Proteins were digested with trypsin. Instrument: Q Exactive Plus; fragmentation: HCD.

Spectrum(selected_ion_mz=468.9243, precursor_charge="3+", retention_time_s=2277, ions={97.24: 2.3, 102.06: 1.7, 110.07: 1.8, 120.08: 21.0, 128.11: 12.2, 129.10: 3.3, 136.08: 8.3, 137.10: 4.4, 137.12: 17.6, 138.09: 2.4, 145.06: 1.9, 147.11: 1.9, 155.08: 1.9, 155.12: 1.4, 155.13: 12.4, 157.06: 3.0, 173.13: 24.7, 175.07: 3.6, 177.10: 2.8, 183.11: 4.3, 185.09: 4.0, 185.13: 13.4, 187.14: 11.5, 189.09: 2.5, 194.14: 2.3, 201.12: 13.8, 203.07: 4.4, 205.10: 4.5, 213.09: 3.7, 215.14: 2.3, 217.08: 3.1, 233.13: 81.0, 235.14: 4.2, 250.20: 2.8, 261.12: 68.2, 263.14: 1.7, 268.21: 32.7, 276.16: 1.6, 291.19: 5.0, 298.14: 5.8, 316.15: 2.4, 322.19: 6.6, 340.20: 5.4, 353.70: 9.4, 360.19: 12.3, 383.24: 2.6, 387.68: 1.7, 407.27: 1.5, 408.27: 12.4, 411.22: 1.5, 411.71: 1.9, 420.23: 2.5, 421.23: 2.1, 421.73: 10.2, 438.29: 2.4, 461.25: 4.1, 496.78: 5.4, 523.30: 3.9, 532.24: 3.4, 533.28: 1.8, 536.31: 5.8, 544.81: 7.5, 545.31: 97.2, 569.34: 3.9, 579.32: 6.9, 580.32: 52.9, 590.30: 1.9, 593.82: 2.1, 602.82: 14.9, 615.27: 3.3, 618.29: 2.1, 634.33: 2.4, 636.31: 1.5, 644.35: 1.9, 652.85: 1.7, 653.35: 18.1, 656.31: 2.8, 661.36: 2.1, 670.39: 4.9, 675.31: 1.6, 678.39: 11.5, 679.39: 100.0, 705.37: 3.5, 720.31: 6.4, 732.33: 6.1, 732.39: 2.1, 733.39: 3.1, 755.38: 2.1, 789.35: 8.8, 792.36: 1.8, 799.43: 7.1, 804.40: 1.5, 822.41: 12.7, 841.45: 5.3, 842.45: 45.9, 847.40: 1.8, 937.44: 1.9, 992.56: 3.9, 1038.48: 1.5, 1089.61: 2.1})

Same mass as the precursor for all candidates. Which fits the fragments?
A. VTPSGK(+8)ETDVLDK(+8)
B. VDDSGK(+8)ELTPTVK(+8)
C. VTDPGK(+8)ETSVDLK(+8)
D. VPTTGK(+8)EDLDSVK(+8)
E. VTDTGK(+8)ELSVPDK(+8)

The answer is C. Looking at matched b and y ions, we get 5 for A, 2 for B, 14 for C, 3 for D and 7 for E.

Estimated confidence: 99%
Peak labels:
102.06 E immonium
137.12 y1-H2O
155.13 y1
173.13 a2
183.11 b2-H2O
201.12 b2
250.20 y2-H2O
268.21 y2
291.19 int PGK(+8)
298.14 b3-H2O
316.15 b3
383.24 y3
420.23 int PGK(+8)E
496.78 y9++
536.31 y10-H2O++
545.31 y10++
569.34 y5
593.82 y11-H2O++
602.82 y11++
644.35 y12-H2O++
653.35 y12++
670.39 y6
799.43 y7
992.56 y9
1089.61 y10